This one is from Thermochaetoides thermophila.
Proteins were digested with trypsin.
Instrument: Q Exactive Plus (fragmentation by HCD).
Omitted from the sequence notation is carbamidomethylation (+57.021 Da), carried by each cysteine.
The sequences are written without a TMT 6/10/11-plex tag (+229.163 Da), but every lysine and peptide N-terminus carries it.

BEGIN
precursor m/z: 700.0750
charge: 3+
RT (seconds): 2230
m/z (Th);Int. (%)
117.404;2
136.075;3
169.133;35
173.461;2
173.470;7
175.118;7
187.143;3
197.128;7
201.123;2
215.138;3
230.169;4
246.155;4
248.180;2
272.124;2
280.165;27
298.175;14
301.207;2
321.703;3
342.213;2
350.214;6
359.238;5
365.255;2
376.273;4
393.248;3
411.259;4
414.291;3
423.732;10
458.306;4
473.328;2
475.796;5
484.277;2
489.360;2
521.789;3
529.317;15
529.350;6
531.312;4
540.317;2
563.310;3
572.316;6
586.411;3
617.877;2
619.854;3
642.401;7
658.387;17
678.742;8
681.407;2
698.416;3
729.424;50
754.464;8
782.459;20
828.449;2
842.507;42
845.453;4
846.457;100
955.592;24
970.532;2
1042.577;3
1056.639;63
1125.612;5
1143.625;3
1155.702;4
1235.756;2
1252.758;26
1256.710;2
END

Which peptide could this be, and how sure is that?
ALDLGM[Oxidation]PVTLIAEAVLAR
ID confidence: secure, 99%

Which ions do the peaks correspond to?
169.133 [internal-PV-28], 175.118 [y1], 187.143 [internal-TL-28], 197.128 [internal-PV], 201.123 [internal-VT], 215.138 [internal-TL], 230.169 [cleaved tag], 246.155 [y2], 272.124 [internal-AEA], 280.165 [internal-PVT-18], 298.175 [internal-PVT], 301.207 [b1], 342.213 [y3-17], 359.238 [y3], 411.259 [internal-PVTL], 414.291 [b2], 458.306 [y4], 529.317 [b3], 617.877 [y12-18(2+)], 642.401 [b4], 658.387 [y6], 678.742 [precursor-64(3+)], 681.407 [b5-18], 729.424 [y7], 782.459 [b6-64], 828.449 [b6-18], 842.507 [y8], 846.457 [b6], 955.592 [y9], 1042.577 [b8], 1056.639 [y10], 1125.612 [b9-18], 1143.625 [b9], 1155.702 [y11], 1252.758 [y12], 1256.710 [b10]

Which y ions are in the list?
y1, y2, y3, y4, y6, y7, y8, y9, y10, y11 and y12.

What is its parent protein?
6-phosphogluconate dehydrogenase, decarboxylating (CTHT_0060270, G0SEZ8, Chaetomium thermophilum), residues 308 to 325.

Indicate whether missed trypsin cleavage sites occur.
The peptide contains none.